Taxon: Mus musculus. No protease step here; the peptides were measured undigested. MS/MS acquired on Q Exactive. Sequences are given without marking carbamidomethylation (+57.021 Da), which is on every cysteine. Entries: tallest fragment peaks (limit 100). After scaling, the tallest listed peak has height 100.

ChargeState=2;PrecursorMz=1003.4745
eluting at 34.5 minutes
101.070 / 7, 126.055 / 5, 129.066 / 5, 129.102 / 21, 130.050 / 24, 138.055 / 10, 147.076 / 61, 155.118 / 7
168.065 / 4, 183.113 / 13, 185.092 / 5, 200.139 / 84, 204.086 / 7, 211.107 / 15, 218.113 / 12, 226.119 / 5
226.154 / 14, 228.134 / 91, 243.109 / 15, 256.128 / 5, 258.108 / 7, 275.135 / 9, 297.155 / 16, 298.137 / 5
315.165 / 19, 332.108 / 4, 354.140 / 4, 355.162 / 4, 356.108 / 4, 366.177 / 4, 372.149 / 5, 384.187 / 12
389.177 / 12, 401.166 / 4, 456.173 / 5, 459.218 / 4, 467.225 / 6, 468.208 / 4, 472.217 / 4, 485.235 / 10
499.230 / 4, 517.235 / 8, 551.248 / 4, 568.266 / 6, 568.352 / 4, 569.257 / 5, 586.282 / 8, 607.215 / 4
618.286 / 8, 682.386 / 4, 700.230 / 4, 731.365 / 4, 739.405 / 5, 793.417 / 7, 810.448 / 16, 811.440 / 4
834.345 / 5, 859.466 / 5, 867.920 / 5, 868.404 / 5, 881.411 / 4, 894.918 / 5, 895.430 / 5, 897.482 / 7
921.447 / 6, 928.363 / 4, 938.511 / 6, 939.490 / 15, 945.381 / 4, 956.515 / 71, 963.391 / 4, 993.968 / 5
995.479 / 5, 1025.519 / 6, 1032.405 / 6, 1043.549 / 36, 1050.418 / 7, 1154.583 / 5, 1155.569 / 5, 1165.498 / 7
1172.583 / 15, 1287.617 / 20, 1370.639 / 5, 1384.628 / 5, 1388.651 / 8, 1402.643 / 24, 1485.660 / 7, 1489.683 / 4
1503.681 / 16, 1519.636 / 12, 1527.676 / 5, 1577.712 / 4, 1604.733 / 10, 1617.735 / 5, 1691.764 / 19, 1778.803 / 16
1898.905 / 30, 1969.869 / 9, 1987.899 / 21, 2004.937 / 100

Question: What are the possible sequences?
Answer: NLSSTTDDESPKLTQNGAQ, probability 99%

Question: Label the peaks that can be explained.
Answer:
* 147.08 = y1+
* 218.11 = y2+
* 275.14 = y3+
* 389.18 = y4+
* 517.24 = y5+
* 618.29 = y6+
* 731.37 = y7+
* 859.47 = y8+
* 956.52 = y9+
* 1043.55 = y10+
* 1172.58 = y11+
* 1287.62 = y12+
* 1402.64 = y13+
* 1503.68 = y14+
* 1604.73 = y15+
* 1691.76 = y16+
* 1778.80 = y17+
* 228.13 = b2+
* 315.17 = b3+
* 834.35 = b8+
* 963.39 = b9+
* 1050.42 = b10+
* 1388.65 = b13+
* 1489.68 = b14+
* 894.92 = b17++
* 129.07 = y1-H2O+
* 130.05 = y1-NH3+
* 258.11 = y3-NH3+
* 372.15 = y4-NH3+
* 938.51 = y9-H2O+
* 939.49 = y9-NH3+
* 1154.58 = y11-H2O+
* 1155.57 = y11-NH3+
* 1384.63 = y13-H2O+
* 211.11 = b2-NH3+
* 297.16 = b3-H2O+
* 298.14 = b3-NH3+
* 384.19 = b4-H2O+
* 485.24 = b5-H2O+
* 586.28 = b6-H2O+
* 945.38 = b9-H2O+
* 1032.41 = b10-H2O+
* 1370.64 = b13-H2O+
* 200.14 = a2+
* 185.09 = SP internal
* 226.15 = PK internal
* 243.11 = QN internal
* 332.11 = TDD internal
* 682.39 = PKLTQN internal
* 101.07 = immonium Q

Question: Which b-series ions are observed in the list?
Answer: b2, b3, b8, b9, b10, b13, b14 and b17.

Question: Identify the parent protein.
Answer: Ladinin-1 (Lad1, P57016), residues 36 to 54.

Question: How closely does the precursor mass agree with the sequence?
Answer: The theoretical value, m/z 1003.4691, yields a relative error of +5.4 ppm.